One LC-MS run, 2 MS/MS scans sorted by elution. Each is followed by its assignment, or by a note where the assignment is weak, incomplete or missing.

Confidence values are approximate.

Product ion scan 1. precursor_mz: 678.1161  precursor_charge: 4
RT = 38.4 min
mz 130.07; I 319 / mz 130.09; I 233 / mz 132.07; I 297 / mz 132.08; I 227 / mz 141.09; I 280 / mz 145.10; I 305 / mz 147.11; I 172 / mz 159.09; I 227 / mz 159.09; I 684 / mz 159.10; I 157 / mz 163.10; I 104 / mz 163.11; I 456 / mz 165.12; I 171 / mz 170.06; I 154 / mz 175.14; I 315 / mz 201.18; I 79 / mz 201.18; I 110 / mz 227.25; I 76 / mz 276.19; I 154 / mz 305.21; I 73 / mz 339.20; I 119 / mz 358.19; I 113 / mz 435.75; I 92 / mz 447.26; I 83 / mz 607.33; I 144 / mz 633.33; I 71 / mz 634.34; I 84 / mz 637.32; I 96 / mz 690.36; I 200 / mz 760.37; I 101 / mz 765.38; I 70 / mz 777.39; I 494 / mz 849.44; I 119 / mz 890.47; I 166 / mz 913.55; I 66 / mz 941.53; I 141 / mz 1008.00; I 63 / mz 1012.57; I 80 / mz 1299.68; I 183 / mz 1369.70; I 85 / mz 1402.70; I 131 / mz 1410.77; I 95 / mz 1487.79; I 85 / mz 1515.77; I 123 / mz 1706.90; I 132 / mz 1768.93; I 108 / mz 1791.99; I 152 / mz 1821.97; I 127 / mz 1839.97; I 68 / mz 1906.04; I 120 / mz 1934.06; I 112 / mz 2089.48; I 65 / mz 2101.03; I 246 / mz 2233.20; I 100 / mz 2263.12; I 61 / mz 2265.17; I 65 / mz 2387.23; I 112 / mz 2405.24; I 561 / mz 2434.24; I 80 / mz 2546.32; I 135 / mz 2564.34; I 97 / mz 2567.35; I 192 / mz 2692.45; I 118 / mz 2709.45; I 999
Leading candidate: no reliable match
Measured neutral mass: 2708.435 Da

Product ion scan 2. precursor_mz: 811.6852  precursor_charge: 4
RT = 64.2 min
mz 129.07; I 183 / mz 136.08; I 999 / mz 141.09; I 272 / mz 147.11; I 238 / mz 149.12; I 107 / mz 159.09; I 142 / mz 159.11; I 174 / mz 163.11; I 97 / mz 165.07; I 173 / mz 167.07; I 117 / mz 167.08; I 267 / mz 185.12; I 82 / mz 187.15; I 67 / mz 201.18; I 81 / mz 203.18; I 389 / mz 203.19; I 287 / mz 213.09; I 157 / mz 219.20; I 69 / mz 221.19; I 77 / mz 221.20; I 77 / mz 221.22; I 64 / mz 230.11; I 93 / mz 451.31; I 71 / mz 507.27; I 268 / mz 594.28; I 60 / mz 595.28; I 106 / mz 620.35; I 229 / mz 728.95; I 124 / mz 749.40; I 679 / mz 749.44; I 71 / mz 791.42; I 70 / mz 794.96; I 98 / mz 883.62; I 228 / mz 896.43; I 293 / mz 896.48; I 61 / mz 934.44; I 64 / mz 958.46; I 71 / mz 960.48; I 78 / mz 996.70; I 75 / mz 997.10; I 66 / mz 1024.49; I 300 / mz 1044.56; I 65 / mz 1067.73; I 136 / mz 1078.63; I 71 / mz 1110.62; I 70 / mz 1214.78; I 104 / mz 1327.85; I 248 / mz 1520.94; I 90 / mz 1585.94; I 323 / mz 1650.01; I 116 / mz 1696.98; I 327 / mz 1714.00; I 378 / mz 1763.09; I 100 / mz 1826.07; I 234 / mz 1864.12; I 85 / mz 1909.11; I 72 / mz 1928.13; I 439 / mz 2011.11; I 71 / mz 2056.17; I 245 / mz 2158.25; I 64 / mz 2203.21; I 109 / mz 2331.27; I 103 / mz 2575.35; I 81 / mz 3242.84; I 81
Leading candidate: (+304.21)-SDLEM(+15.99)QYETLQEELM(+15.99)ALK(+304.21)K(+304.21) [high, 99%]
Modified residues: an iTRAQ 8-plex tag on the N-terminus, oxidation on M5, oxidation on M15, an iTRAQ 8-plex tag on K18 and an iTRAQ 8-plex tag on K19
Elemental formula: C120[13C]21H235N32[15N]3O46S2
Calculated monoisotopic mass: 3242.7182 Da
Measured neutral mass: 3242.712 Da
Residues whose order the peaks leave open: S1-D2, Y7-E8, T9-L10
Ions assigned:
mz,ion
136.08,Imm-Y
451.31,y1
507.27,b2
620.35,b3
728.95,y7(2+)
749.40,b4
883.62,y2
896.43,b5
960.48,b6-CH4SO
996.70,y3
1024.49,b6
1067.73,y4
1110.62,y13(2+)
1214.78,y5
1327.85,y6
1585.94,y8
1650.01,y9-CH4SO
1696.98,y9-NH3
1714.00,y9
1763.09,y10-CH4SO
1864.12,y11-CH4SO
1928.13,y11
2203.21,y13-NH3
2331.27,y14-NH3

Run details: The origin of the sample is Mus musculus. The study seeks proteins that bind SOD1 oligomers (trimers) in mouse tissues. Purified SOD1 proteins were coupled to magnetic beads and used as bait in pull-downs from wild-type mouse brain, spinal cord and skeletal muscle lysates, and bound proteins were identified by mass spectrometry; the runs here cover spinal cord and skeletal muscle pull-downs with two SOD1 mutant baits. Sample details: genotype: wild type; material: skeletal muscle; extract: bead-bound proteins from SOD1 pull-down. Peptides were produced with trypsin as the protease. The mass spectrometer used for acquisition was 5800 TOF/TOF.